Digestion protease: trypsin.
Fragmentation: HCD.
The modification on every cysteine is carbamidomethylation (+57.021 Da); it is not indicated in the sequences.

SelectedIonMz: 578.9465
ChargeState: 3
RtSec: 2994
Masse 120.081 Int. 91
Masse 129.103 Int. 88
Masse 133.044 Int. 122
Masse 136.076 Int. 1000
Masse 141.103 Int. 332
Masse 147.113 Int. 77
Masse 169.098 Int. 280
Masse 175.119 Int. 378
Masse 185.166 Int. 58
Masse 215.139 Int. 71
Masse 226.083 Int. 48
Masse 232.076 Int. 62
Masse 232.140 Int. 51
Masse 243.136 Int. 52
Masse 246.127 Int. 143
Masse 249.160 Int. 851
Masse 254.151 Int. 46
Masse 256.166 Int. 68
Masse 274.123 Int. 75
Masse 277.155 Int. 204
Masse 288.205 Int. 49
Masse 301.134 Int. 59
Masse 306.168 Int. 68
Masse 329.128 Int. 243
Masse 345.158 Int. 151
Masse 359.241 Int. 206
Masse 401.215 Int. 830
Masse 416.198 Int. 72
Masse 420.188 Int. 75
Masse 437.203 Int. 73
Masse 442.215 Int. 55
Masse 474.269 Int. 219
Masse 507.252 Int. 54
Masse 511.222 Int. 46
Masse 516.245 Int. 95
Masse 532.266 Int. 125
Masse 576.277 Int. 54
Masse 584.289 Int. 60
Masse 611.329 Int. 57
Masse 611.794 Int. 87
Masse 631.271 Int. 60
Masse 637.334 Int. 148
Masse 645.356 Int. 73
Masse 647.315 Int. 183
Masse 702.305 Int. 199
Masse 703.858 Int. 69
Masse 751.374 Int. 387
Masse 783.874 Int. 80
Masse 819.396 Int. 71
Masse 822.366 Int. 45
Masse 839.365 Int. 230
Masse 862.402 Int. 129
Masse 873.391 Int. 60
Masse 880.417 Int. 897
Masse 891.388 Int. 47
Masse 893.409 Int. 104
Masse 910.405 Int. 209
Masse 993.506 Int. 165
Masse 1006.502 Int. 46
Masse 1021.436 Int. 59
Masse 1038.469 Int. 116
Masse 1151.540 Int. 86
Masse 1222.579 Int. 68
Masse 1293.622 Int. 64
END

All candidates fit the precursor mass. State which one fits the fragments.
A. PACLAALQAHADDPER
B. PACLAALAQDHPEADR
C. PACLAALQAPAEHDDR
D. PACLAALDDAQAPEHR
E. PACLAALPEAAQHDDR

Select A (PACLAALQAHADDPER).

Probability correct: 99%
Fragment annotation:
| m/z | ion |
|---|---|
| 133.044 | imm(C(cam)) |
| 141.103 | a2 |
| 169.098 | b2 |
| 175.119 | y1 |
| 256.166 | int. LAA |
| 301.134 | a3 |
| 329.128 | b3 |
| 345.158 | int. ACL |
| 401.215 | y3 |
| 416.198 | int. ACLA |
| 420.188 | y7++ |
| 442.215 | b4 |
| 511.222 | y9-NH3++ |
| 516.245 | y4 |
| 576.277 | y10++ |
| 584.289 | b6 |
| 611.794 | y11++ |
| 631.271 | y5 |
| 647.315 | y12++ |
| 702.305 | y6 |
| 703.858 | y13++ |
| 783.874 | y14++ |
| 819.396 | y15++ |
| 839.365 | y7 |
| 910.405 | y8 |
| 1021.436 | y9-NH3 |
| 1038.469 | y9 |
| 1151.540 | y10 |
| 1222.579 | y11 |
| 1293.622 | y12 |